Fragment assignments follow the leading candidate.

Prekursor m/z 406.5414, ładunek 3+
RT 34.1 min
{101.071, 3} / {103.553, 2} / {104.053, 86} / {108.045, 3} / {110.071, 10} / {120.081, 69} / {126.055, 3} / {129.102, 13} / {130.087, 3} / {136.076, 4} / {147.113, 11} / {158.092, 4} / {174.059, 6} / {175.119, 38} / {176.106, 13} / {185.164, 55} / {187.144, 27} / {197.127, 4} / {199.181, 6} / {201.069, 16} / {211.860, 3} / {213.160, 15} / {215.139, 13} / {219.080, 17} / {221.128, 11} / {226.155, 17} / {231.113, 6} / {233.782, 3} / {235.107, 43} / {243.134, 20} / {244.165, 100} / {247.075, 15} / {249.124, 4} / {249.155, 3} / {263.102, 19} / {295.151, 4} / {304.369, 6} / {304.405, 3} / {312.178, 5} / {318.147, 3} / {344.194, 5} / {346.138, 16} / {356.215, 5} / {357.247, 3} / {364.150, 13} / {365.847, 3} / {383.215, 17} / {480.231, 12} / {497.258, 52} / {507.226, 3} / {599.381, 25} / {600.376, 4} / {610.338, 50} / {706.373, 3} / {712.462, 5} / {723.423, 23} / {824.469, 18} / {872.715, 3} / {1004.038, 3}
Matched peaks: 104.053: Imm-M, 110.071: Imm-H, 120.081: Imm-F, 158.092: y1-NH3, 175.119: y1, 187.144: internal-TL-CO, 197.127: internal-TL-H2O, 215.139: internal-TL, 219.080: a2, 221.128: internal-FT-CO, 231.113: internal-FT-H2O, 235.107: internal-DF-CO, 247.075: b2, 249.124: internal-FT, 263.102: internal-DF, 295.151: y2-NH3, 312.178: y2, 346.138: internal-DFT-H2O, 364.150: internal-DFT, 383.215: y3, 480.231: y4-NH3, 497.258: y4, 610.338: y5, 723.423: y6, 824.469: y7
Likeliest peptide: MDFTLINAHR
Confidence in the match: 99%
Could also be: none in contention
Chemical formula: C53H84N16O15S; Calculated mass: 1216.6023 Da; Neutral mass: 1216.602 Da

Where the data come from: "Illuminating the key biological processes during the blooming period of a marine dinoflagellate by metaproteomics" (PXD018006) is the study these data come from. Sample from Prorocentrum donghaiense. Digested with trypsin. Fragmentation was carried out by HCD, with Q Exactive HF as the instrument.